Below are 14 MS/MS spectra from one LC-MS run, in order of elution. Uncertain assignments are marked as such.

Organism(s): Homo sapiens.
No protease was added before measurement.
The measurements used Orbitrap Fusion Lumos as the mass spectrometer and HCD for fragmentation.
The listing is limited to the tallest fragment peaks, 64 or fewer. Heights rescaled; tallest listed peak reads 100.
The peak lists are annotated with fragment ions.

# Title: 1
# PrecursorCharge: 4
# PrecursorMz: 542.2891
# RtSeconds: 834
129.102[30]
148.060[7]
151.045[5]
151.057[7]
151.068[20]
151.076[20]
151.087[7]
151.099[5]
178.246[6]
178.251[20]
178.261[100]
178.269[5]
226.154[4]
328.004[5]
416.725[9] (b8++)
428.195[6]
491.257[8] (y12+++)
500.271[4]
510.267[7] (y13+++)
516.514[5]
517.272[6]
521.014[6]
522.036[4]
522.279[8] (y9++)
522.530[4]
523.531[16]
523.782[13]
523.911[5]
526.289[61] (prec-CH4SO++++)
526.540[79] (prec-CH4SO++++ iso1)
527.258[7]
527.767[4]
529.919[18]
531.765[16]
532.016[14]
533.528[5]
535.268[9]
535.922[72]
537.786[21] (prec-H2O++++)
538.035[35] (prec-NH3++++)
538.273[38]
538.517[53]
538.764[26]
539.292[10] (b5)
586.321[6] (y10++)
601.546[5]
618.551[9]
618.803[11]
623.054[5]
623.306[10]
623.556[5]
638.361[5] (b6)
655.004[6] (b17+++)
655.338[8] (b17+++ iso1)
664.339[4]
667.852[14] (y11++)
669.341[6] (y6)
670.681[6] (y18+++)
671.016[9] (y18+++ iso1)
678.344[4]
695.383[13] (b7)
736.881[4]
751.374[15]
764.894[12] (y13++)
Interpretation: RPPTSVGHYKM[Oxidation]VKHRGDKG - 0.99
Elemental formula: C93H152N32O26S
Precursor error: -0.2 ppm
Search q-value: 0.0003
Organism: Homo sapiens

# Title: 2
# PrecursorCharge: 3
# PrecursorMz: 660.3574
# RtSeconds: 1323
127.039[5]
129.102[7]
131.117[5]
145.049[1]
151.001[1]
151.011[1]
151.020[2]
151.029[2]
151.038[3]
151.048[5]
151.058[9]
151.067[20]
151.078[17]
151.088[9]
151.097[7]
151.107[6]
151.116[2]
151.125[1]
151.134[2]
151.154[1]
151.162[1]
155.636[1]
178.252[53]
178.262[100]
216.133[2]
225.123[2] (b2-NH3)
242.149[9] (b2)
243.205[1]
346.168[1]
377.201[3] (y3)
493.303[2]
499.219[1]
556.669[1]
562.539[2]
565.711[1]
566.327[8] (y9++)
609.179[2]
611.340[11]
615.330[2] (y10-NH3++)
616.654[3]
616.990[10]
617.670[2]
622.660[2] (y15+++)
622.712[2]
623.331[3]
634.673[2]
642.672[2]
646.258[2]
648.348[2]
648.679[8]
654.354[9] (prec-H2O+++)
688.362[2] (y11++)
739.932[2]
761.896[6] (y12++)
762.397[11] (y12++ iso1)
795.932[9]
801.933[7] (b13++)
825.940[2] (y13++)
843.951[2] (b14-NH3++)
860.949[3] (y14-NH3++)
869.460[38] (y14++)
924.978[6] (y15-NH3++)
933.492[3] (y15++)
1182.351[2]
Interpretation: IQSKFEDLNKRKDTKE - 0.90
Elemental formula: C85H143N25O29
Precursor error: +1.0 ppm
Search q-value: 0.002
Organism: Homo sapiens

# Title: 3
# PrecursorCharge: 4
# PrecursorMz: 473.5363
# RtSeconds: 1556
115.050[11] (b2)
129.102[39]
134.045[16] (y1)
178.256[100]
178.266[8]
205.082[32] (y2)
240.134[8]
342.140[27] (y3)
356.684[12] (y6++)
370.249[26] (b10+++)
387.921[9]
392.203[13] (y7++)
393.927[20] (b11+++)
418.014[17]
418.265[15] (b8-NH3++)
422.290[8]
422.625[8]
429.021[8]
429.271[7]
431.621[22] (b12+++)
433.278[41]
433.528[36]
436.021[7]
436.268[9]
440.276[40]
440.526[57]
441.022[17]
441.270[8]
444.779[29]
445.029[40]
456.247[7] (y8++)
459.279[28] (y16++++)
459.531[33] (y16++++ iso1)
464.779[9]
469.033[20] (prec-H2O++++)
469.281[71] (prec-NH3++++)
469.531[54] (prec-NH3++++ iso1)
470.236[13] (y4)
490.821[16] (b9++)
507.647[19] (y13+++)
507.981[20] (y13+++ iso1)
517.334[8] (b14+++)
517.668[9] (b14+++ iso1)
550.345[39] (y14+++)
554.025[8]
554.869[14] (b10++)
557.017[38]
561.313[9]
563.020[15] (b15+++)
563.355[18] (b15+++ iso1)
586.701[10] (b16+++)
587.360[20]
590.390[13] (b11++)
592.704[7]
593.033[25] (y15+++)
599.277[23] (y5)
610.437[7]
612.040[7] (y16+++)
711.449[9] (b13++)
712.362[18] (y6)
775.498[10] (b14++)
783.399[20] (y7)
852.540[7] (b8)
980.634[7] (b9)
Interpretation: GGQKVRLLKKALEKHAD - 0.99
Elemental formula: C83H147N27O23
Precursor error: -0.1 ppm
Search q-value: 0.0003
Organism: Homo sapiens

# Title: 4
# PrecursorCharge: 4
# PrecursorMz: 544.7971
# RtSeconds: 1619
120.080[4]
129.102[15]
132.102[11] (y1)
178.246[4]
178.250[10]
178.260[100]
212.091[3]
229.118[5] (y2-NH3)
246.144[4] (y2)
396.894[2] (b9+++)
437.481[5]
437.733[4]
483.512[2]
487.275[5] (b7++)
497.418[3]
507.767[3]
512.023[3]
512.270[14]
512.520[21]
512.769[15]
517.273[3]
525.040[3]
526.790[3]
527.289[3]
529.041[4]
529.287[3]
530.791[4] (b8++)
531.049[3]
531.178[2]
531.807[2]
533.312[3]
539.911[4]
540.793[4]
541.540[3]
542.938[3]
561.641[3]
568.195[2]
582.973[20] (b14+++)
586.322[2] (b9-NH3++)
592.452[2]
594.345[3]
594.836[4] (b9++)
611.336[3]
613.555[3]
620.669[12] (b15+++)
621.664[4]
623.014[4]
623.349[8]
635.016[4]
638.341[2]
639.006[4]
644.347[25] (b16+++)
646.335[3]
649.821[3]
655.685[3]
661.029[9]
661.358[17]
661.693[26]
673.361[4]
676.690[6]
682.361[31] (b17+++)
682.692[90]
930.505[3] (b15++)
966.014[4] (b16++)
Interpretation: HRM[Oxidation]KKYLSKTGREDIANL - 0.90
Elemental formula: C93H158N30O28S
Precursor error: +0.5 ppm
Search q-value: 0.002
Organism: Homo sapiens

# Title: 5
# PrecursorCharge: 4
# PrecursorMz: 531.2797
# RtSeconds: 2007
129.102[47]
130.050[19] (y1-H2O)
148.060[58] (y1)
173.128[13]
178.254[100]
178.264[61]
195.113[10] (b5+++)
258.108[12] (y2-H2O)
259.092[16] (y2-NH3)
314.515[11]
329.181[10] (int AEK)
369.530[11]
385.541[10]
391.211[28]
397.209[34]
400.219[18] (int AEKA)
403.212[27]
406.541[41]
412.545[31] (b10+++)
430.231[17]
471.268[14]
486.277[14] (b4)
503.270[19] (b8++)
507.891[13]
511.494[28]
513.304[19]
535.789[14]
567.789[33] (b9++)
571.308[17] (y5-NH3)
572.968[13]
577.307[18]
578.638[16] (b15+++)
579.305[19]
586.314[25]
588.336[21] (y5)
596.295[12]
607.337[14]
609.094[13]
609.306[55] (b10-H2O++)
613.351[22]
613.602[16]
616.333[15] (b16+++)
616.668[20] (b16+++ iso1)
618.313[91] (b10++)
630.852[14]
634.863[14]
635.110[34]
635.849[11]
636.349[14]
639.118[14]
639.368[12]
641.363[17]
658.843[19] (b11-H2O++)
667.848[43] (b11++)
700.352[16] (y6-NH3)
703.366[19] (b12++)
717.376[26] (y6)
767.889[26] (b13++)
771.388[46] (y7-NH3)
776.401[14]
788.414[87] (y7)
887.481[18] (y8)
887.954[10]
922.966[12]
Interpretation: SRKNPKFM[Oxidation]ETVAEKALQE - 0.99
Elemental formula: C91H152N26O30S
Precursor error: +0.4 ppm
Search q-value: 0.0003
Organism: Homo sapiens

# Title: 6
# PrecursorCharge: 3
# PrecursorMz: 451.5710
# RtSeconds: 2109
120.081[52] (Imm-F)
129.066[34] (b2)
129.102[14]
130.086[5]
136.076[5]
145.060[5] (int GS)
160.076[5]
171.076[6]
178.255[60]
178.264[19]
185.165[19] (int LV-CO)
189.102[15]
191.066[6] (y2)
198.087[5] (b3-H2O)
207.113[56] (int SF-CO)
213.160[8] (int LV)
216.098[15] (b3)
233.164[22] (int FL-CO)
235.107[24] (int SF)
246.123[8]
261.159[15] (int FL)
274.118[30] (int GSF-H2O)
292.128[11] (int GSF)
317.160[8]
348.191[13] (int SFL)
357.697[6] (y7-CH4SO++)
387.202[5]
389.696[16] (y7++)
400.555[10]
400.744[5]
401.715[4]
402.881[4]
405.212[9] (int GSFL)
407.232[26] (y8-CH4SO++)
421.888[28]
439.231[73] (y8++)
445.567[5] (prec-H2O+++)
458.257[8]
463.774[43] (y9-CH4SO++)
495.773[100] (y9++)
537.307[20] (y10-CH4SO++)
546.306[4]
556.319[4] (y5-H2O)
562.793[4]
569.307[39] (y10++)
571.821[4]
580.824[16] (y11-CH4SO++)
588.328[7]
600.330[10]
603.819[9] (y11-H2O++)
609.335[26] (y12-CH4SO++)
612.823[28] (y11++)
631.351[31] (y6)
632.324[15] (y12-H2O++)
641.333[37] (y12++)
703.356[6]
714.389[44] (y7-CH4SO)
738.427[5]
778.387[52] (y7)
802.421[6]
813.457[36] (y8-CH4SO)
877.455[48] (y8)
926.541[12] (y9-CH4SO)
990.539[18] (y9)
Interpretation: AGSFLVM[Oxidation]GRKVDG - 0.99
Elemental formula: C58H97N17O18S
Precursor error: -0.5 ppm
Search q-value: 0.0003
Organism: Homo sapiens

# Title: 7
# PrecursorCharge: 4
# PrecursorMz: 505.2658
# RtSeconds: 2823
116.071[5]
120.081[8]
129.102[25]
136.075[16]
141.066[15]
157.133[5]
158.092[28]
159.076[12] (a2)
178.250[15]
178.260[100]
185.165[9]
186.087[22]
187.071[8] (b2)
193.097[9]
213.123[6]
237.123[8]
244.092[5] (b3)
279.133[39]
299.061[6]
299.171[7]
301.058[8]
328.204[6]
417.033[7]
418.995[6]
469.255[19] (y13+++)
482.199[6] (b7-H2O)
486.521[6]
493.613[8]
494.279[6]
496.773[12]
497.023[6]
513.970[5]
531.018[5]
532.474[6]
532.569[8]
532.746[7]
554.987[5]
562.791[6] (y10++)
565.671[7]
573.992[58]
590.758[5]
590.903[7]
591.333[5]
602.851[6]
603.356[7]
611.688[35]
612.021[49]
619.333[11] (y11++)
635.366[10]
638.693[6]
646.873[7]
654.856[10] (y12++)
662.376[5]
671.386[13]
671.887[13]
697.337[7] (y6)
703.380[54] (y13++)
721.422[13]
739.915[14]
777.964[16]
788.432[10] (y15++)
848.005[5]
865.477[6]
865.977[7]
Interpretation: GEGAGAGLPALDLAKAQREHG - 0.90
Elemental formula: C85H140N28O29
Precursor error: -0.0 ppm
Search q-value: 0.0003
Organism: Homo sapiens

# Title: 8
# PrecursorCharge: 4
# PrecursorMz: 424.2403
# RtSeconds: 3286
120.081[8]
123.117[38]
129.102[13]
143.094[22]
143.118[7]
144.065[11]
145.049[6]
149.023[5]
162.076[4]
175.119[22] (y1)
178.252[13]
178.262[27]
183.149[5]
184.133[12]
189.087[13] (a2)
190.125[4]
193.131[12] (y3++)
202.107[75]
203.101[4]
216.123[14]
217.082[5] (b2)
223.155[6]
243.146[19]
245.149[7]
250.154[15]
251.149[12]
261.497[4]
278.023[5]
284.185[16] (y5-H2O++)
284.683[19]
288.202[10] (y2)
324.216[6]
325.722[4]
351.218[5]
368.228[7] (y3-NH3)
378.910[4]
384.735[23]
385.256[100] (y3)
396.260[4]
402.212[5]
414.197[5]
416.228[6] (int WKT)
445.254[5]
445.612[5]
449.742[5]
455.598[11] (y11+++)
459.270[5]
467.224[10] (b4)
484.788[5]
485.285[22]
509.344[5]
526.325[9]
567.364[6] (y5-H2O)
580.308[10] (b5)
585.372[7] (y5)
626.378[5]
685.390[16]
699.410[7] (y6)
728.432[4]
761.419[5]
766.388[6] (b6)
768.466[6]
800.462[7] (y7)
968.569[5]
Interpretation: DTLHIWKTNSLPLR - 0.75; DTIHIWKTNSLPLR - 0.25
I/L variants: identical fragment masses.

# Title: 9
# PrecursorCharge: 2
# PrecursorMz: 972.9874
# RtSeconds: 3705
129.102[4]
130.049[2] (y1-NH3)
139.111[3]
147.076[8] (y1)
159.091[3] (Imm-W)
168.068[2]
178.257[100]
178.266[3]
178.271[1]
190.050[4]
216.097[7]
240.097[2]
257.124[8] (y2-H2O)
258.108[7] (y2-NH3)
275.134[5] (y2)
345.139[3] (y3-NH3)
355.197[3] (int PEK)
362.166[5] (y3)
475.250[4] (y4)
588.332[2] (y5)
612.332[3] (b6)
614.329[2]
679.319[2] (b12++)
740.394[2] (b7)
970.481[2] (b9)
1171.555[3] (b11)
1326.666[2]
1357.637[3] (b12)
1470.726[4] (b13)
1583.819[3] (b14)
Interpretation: GSPEKLQETSNWLLSQQ - 0.99
Elemental formula: C84H133N23O30
Precursor error: +0.7 ppm
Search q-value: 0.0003

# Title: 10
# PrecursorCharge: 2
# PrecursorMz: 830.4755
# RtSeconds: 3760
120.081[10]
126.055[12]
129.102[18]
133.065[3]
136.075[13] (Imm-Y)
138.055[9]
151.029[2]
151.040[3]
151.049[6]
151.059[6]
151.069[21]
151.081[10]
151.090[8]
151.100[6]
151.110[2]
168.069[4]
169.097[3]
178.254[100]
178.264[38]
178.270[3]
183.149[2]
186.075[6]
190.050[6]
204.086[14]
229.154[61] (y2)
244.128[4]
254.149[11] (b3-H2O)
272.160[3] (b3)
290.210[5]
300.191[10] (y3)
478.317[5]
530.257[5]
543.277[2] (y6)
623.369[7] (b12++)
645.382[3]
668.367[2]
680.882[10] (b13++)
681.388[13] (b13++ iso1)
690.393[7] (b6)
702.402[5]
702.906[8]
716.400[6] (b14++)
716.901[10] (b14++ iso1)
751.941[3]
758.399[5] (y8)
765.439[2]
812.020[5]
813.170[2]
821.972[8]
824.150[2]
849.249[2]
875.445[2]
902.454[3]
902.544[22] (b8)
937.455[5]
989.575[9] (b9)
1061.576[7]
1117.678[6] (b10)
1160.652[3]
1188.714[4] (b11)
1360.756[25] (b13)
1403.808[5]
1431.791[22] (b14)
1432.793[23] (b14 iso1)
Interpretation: ASLVYRLVSKAGDAPL - 0.99
Elemental formula: C75H126N20O22
Precursor error: +0.5 ppm
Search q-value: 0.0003
Organism: Homo sapiens

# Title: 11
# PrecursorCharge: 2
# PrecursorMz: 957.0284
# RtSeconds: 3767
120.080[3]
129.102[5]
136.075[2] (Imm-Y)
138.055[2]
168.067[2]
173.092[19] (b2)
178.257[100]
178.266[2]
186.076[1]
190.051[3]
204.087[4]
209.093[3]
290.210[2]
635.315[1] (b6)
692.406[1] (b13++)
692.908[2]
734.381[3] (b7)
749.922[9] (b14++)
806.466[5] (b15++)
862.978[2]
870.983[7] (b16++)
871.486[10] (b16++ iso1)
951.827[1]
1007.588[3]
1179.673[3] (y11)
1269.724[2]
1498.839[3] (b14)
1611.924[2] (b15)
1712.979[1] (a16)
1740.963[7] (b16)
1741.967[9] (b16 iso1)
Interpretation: ATGNKYVPRAILVDLEPG - 0.90
Elemental formula: C86H141N23O26
Precursor error: +0.2 ppm
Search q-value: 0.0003
Organism: Homo sapiens

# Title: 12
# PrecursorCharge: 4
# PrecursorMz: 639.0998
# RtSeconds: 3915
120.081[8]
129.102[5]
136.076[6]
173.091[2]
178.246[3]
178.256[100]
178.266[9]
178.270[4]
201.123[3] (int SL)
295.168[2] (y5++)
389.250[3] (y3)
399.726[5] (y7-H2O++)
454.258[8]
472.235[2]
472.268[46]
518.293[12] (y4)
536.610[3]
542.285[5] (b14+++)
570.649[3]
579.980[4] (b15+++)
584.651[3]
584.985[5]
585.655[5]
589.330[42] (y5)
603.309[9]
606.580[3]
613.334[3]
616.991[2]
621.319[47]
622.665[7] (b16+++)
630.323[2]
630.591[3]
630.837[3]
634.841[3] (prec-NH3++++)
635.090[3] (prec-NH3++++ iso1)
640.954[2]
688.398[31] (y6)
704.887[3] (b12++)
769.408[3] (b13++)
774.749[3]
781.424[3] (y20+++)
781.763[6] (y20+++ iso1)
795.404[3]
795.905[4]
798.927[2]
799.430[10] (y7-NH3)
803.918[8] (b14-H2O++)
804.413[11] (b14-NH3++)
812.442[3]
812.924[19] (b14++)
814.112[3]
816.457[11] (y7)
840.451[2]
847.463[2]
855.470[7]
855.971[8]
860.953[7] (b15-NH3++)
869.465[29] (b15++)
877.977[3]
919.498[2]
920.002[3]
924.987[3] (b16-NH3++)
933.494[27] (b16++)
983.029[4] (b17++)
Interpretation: NPSQAKLRRELDESLQVAERLT - 0.90
Elemental formula: C107H185N35O37
Precursor error: +1.2 ppm
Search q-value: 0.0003
Organism: Homo sapiens

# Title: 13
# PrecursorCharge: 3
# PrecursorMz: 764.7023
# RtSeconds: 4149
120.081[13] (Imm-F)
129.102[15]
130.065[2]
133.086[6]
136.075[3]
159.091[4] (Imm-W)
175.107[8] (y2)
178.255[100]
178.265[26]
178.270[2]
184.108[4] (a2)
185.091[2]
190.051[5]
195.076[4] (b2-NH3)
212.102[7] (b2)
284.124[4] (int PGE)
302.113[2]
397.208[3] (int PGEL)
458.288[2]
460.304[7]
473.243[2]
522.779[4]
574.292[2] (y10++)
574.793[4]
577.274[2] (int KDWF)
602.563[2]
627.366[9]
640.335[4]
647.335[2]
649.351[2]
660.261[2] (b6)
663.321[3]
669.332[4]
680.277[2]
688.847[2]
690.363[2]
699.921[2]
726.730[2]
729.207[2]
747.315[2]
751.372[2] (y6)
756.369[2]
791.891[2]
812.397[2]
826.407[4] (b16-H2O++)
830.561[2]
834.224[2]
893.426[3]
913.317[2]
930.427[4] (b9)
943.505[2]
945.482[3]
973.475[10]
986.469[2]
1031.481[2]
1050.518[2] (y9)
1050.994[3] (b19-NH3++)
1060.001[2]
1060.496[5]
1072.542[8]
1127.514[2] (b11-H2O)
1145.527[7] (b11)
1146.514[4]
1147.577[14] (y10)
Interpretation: NPDGFEKAASQPGELKDWFVG - 0.90
Elemental formula: C104H150N26O33
Precursor error: -0.3 ppm
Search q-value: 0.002
Organism: Homo sapiens

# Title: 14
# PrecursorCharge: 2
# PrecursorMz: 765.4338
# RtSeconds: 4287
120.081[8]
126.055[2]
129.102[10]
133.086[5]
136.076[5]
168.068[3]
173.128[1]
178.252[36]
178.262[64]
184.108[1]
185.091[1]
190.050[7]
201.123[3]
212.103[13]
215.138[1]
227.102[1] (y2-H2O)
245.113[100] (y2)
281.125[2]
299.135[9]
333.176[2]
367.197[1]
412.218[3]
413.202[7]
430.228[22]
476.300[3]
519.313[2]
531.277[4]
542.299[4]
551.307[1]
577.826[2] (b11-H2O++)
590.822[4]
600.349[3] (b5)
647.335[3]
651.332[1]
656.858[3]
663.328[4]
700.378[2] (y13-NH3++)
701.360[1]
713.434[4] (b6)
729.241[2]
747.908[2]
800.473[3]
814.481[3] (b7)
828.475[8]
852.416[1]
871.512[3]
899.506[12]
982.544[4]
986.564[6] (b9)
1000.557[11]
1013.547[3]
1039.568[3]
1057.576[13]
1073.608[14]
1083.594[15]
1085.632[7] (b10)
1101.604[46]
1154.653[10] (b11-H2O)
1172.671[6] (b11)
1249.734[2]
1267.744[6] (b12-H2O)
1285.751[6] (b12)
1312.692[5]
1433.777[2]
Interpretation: LKTWALTTAVSIPE - 0.99
Elemental formula: C71H116N16O21
Precursor error: +1.9 ppm
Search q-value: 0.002
Organism: Homo sapiens